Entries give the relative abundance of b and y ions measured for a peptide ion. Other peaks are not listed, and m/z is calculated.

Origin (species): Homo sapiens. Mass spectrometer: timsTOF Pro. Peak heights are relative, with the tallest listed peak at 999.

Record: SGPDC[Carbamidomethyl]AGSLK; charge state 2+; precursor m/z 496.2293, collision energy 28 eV
peak 260.197 I=497 <y2> / peak 357.140 I=420 <b4> / peak 404.250 I=596 <y4> / peak 475.287 I=475 <y5> / peak 588.208 I=353 <b6>
peak 635.318 I=486 <y6> / peak 750.345 I=999 <y7> / peak 845.346 I=558 <b9> / peak 847.398 I=475 <y8>

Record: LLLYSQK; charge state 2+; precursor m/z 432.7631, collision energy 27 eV
peak 362.203 I=848 <y3> / peak 503.323 I=565 <b4> / peak 525.267 I=641 <y4> / peak 638.351 I=999 <y5> / peak 751.435 I=553 <y6>

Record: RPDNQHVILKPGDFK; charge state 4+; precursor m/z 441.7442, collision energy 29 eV
peak 254.161 I=153 <b2> / peak 282.145 I=127 <y5 2+> / peak 294.181 I=182 <y2> / peak 306.148 I=95 <b5 2+> / peak 346.192 I=83 <y6 2+>
peak 369.188 I=261 <b3> / peak 374.678 I=165 <b6 2+> / peak 409.208 I=307 <y3> / peak 424.212 I=245 <b7 2+> / peak 466.230 I=341 <y4>
peak 480.754 I=71 <b8 2+> / peak 483.231 I=940 <b4> / peak 563.282 I=645 <y5> / peak 601.344 I=65 <b10 2+> / peak 611.290 I=444 <b5>
peak 691.377 I=153 <y6> / peak 748.349 I=999 <b6> / peak 804.431 I=46 <y14 2+> / peak 804.461 I=46 <y7> / peak 847.417 I=191 <b7>
peak 917.545 I=79 <y8> / peak 960.501 I=52 <b8> / peak 1016.614 I=115 <y9> / peak 1073.585 I=62 <b9>